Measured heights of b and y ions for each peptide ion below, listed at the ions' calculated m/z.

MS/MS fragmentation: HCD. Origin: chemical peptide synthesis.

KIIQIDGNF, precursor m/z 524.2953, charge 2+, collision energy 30
peak 166.086 / 89 y1
peak 280.129 / 14 y2
peak 298.710 / 1 b5²⁺
peak 337.151 / 6 y3
peak 355.270 / 6 b3
peak 356.224 / 6 b6²⁺
peak 384.734 / 2 b7²⁺
peak 452.178 / 7 y4
peak 483.329 / 100 b4
peak 565.262 / 10 y5
peak 596.413 / 54 b5
peak 711.440 / 23 b6
peak 768.461 / 18 b7
peak 882.504 / 24 b8

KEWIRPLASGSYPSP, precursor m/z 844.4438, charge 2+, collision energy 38
peak 116.071 / 100 y1
peak 203.103 / 75 y2
peak 258.145 / 9 b2
peak 300.155 / 76 y3
peak 444.224 / 7 b3
peak 463.219 / 3 y4
peak 557.308 / 6 b4
peak 569.822 / 4 b10²⁺
peak 613.338 / 10 b11²⁺
peak 694.870 / 4 b12²⁺
peak 713.409 / 21 b5
peak 923.546 / 4 b7
peak 994.583 / 6 b8
peak 1131.579 / 10 y11
peak 1138.637 / 4 b10
peak 1225.669 / 16 b11
peak 1388.732 / 16 b12

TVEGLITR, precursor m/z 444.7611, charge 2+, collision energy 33
peak 175.119 / 12 y1
peak 201.123 / 24 b2
peak 276.167 / 7 y2
peak 389.251 / 8 y3
peak 502.335 / 4 y4
peak 559.356 / 37 y5
peak 688.399 / 100 y6
peak 787.467 / 4 y7

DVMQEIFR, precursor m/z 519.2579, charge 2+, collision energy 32
peak 175.119 / 23 y1
peak 215.103 / 39 b2
peak 322.187 / 17 y2
peak 346.143 / 8 b3
peak 412.210 / 16 y6²⁺
peak 435.271 / 27 y3
peak 564.314 / 60 y4
peak 692.373 / 65 y5
peak 823.413 / 100 y6

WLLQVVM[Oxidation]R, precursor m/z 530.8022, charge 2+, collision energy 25
peak 175.119 / 3 y1
peak 300.171 / 56 b2
peak 322.154 / 4 y2
peak 381.221 / 11 y6²⁺
peak 413.255 / 10 b3
peak 421.223 / 15 y3
peak 437.763 / 2 y7²⁺
peak 520.291 / 23 y4
peak 541.313 / 4 b4
peak 640.382 / 4 b5
peak 648.350 / 43 y5
peak 761.434 / 100 y6
peak 874.518 / 16 y7

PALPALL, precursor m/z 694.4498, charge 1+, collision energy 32
peak 169.097 / 64 b2
peak 245.186 / 19 y2
peak 282.181 / 88 b3
peak 316.223 / 4 y3
peak 379.234 / 7 b4
peak 413.276 / 100 y4
peak 450.271 / 29 b5
peak 526.360 / 11 y5
peak 563.355 / 22 b6

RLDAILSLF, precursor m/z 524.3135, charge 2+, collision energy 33
peak 166.086 / 62 y1
peak 279.170 / 20 y2
peak 285.174 / 1 b5²⁺
peak 341.716 / 3 b6²⁺
peak 385.219 / 14 b3
peak 456.257 / 27 b4
peak 569.341 / 72 b5
peak 682.425 / 50 b6
peak 769.457 / 100 b7
peak 882.541 / 40 b8

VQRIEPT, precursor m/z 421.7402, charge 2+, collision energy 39
peak 120.066 / 15 y1
peak 217.118 / 94 y2
peak 228.134 / 9 b2
peak 249.163 / 2 b4²⁺
peak 313.685 / 6 b5²⁺
peak 362.211 / 1 b6²⁺
peak 384.235 / 46 b3
peak 497.319 / 18 b4
peak 615.346 / 20 y5
peak 626.362 / 100 b5
peak 743.405 / 31 y6

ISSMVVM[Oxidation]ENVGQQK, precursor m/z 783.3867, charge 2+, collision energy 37
peak 147.113 / 35 y1
peak 201.123 / 17 b2
peak 275.171 / 19 y2
peak 288.155 / 41 b3
peak 403.230 / 8 y3
peak 419.196 / 9 b4
peak 460.251 / 100 y4
peak 475.224 / 5 y8²⁺
peak 518.264 / 5 b5
peak 559.320 / 30 y5
peak 673.363 / 30 y6
peak 802.405 / 38 y7
peak 949.441 / 32 y8
peak 1048.509 / 35 y9
peak 1147.578 / 7 y10
peak 1419.661 / 5 b13

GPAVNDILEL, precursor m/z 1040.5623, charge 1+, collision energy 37
peak 155.081 / 48 b2
peak 226.119 / 100 b3
peak 325.187 / 23 b4
peak 439.230 / 11 b5
peak 554.257 / 13 b6
peak 667.341 / 6 b7

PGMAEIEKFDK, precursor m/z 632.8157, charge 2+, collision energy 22
peak 147.113 / 67 y1
peak 155.081 / 50 b2
peak 262.140 / 39 y2
peak 286.122 / 67 b3
peak 357.159 / 50 b4
peak 409.208 / 39 y3
peak 486.202 / 67 b5
peak 490.258 / 6 y8²⁺
peak 537.303 / 56 y4
peak 555.779 / 67 y9²⁺
peak 559.763 / 67 b10²⁺
peak 584.289 / 100 y10²⁺
peak 599.286 / 39 b6
peak 666.346 / 56 y5
peak 728.328 / 44 b7
peak 779.430 / 61 y6
peak 908.472 / 61 y7
peak 979.509 / 94 y8
peak 1003.492 / 22 b9
peak 1110.550 / 33 y9
peak 1118.519 / 89 b10
peak 1167.571 / 50 y10

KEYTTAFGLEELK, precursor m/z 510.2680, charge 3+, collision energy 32
peak 147.113 / 9 y1
peak 258.145 / 5 b2
peak 260.197 / 20 y2
peak 316.187 / 3 y5²⁺
peak 389.239 / 9 y3
peak 418.232 / 12 y7²⁺
peak 421.208 / 5 b3
peak 518.282 / 32 y4
peak 522.256 / 5 b4
peak 623.304 / 15 b5
peak 631.366 / 20 y5
peak 688.388 / 100 y6
peak 694.341 / 49 b6
peak 835.456 / 34 y7
peak 841.409 / 2 b7
peak 898.430 / 5 b8
peak 906.493 / 6 y8

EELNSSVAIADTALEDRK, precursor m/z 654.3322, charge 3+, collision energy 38
peak 147.113 / 20 y1
peak 259.092 / 51 b2
peak 274.145 / 13 y4²⁺
peak 303.214 / 40 y2
peak 330.687 / 3 y5²⁺
peak 372.177 / 3 b3
peak 416.730 / 2 y7²⁺
peak 418.241 / 22 y3
peak 509.762 / 13 y9²⁺
peak 547.283 / 22 y4
peak 566.304 / 8 y10²⁺
peak 573.251 / 3 b5
peak 601.822 / 14 y11²⁺
peak 660.367 / 36 y5
peak 694.873 / 3 y13²⁺
peak 731.405 / 31 y6
peak 795.410 / 3 y15²⁺
peak 832.452 / 54 y7
peak 947.479 / 45 y8
peak 1018.516 / 100 y9
peak 1131.600 / 31 y10
peak 1202.638 / 39 y11
peak 1301.706 / 3 y12
peak 1388.738 / 3 y13

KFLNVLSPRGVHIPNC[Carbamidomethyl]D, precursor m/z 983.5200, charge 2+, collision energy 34
peak 276.171 / 5 b2
peak 294.075 / 41 y2
peak 389.255 / 7 b3
peak 408.118 / 18 y3
peak 503.298 / 2 b4
peak 505.171 / 100 y4
peak 602.366 / 7 b5
peak 606.367 / 3 b11²⁺
peak 618.255 / 10 y5
peak 674.896 / 23 b12²⁺
peak 731.438 / 7 b13²⁺
peak 802.482 / 2 b7
peak 1055.636 / 2 b9
peak 1164.558 / 12 y10
peak 1211.726 / 3 b11
peak 1251.590 / 15 y11
peak 1348.785 / 16 b12
peak 1364.674 / 11 y12
peak 1461.869 / 15 b13
peak 1463.742 / 3 y13